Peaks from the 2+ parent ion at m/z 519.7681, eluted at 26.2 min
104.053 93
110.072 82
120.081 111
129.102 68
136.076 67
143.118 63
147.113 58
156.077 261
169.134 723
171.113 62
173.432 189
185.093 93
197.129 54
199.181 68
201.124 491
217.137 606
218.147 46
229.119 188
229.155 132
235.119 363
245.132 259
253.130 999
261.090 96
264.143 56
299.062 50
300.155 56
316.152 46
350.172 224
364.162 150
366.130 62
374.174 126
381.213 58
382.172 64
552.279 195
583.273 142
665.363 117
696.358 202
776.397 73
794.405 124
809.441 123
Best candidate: LMELGLEPH (0.99)
Elemental formula: C46H75N11O14S | Share of listed intensity explained: 54% | Bond coverage: 6 of 8 | Measured neutral mass: 1037.522 Da | Specificity: one end was not made by the enzyme | Residues whose order the peaks leave open: L1-M2, G5-L6
Peak annotations: {"104.053": "immonium M", "110.072": "immonium H", "143.118": "int. LG-CO", "156.077": "y1", "171.113": "int. LG", "217.137": "a2", "235.119": "y2-H2O", "245.132": "b2", "253.130": "y2", "261.090": "int. ME", "300.155": "int. ELG", "364.162": "y3-H2O", "374.174": "b3", "382.172": "y3", "552.279": "y5", "665.363": "y6", "776.397": "y7-H2O", "794.405": "y7"}

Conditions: Biological source: Arabidopsis thaliana. The sample: strain: T87 cell line; material: cultured cells; genotype: stably expressing 3xFLAG-10xHis-NRPE1 and GFP; extract: anti-FLAG affinity purified Pol V complex; medium: JPL3 medium. Protease for the digest: trypsin. Fragment spectra were generated by HCD and measured on Q Exactive.